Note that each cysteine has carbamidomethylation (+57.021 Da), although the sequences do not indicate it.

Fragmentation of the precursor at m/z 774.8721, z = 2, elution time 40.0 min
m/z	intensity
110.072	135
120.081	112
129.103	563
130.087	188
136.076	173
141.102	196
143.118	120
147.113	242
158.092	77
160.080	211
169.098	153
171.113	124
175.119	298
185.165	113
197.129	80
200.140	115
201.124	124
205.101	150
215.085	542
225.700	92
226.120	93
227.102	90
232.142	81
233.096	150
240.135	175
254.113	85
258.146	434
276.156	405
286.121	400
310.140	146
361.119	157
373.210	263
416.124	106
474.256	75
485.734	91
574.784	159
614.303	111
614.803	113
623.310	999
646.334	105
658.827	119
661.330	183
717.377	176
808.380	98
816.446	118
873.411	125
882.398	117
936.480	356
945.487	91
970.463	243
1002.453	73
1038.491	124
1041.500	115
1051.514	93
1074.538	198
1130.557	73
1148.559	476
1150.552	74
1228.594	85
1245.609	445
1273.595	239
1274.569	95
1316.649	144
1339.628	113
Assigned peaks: 623.310 -> y(10)^2, 129.103 -> y(1)-H2O, 215.085 -> b(2)-H2O, 1148.559 -> y(9), 1245.609 -> y(10), 258.146 -> y(2)-H2O, 276.156 -> y(2), 286.121 -> b(3)-H2O, 936.480 -> y(7), 147.113 -> y(1), 1273.595 -> b(11), 141.102 -> internal AP-CO, 130.087 -> y(1)-NH3, 574.784 -> y(9)^2, 169.098 -> internal AP, 205.101 -> a(2), 233.096 -> b(2), 310.140 -> internal PPD, 1316.649 -> y(11), 658.827 -> y(11)^2, 614.803 -> y(10)-H2O^2 13C, 120.081 -> immonium F, 614.303 -> y(10)-H2O^2, 1051.514 -> y(8), 1228.594 -> y(10)-NH3, 1130.557 -> y(9)-H2O
Assignment: MTAPPDLREFDEK (99%)
Modifications: none
Monoisotopic mass: 1547.7290 Da
Precursor mass error: +0.4 ppm
Intensity explained: 59%
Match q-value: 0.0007
Protein: ATP-dependent Clp protease ATP-binding subunit (OGH68_20580, A0ABY6ICN5)
Species: Streptomyces peucetius
Measured neutral mass: 1547.730 Da
Stretches of unproven order: M1-T2, L7-D11

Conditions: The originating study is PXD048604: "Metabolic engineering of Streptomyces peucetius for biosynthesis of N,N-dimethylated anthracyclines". Sample: Streptomyces peucetius subsp. caesius. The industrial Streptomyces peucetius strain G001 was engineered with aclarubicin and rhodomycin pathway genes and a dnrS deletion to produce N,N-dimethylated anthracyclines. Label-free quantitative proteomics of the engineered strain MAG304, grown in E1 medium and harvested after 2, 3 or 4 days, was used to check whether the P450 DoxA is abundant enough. Enzyme: trypsin. MS/MS on Q Exactive HF, fragmentation by HCD.